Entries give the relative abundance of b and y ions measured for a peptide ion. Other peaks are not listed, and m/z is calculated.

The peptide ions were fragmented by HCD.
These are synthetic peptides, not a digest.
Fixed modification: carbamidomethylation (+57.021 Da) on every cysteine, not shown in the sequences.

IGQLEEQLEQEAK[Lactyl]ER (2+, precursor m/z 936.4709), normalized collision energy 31
171.113:838 [b2]  175.119:10000 [y1]
299.171:2147 [b3]  304.162:1152 [y2]
481.233:403 [y7++]  504.278:1530 [y3]
575.315:830 [y4]  704.357:911 [y5]
784.894:374 [b13++]  798.399:196 [b7]
832.416:1439 [y6]  849.415:1075 [b14++]
911.483:162 [b8]  961.458:1287 [y7]
1040.526:500 [b9]  1074.543:1564 [y8]
1202.601:1138 [y9]  1331.644:1032 [y10]
1460.686:673 [y11]  1573.770:67 [y12]
1758.850:238 [y14]

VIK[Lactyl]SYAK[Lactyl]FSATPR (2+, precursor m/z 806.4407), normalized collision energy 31
175.119:1443 [y1]  213.160:2189 [b2]
272.172:4485 [y2]  373.219:2059 [y3]
413.276:3594 [b3]  439.740:142 [y7++]
444.257:1036 [y4]  500.308:529 [b4]
531.289:2991 [y5]  541.300:183 [b8++]
584.816:78 [b9++]  663.371:119 [b5]
678.357:5078 [y6]  700.364:845 [y11++]
734.408:510 [b6]  756.906:181 [y12++]
878.473:3352 [y7]  934.524:292 [b7]
949.510:5786 [y8]  1081.593:36 [b8]
1112.573:4851 [y9]  1199.605:10000 [y10]
1340.710:45 [b11]  1399.722:4084 [y11]
1512.806:108 [y12]

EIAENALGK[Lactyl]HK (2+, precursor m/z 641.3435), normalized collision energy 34
147.113:1515 [y1]  243.134:3767 [b2]
284.172:4395 [y2]  314.171:1371 [b3]
420.240:906 [y7++]  443.214:184 [b4]
484.288:1443 [y3]  484.762:591 [y8++]
520.280:2795 [y9++]  541.309:6895 [y4]
576.822:241 [y10++]  628.294:712 [b6]
654.393:4727 [y5]  725.430:3921 [y6]
839.473:5732 [y7]  968.516:3879 [y8]
1039.553:10000 [y9]  1135.574:295 [b10]

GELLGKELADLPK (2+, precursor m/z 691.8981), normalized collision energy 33
147.113:4154 [y1]  187.071:312 [b2]
244.166:5619 [y2]  300.155:2044 [b3]
413.239:609 [b4]  470.261:1634 [b5]
472.277:566 [y4]  543.314:488 [y5]
656.398:1083 [y6]  727.398:10000 [b7]
913.535:378 [y8]  970.557:219 [y9]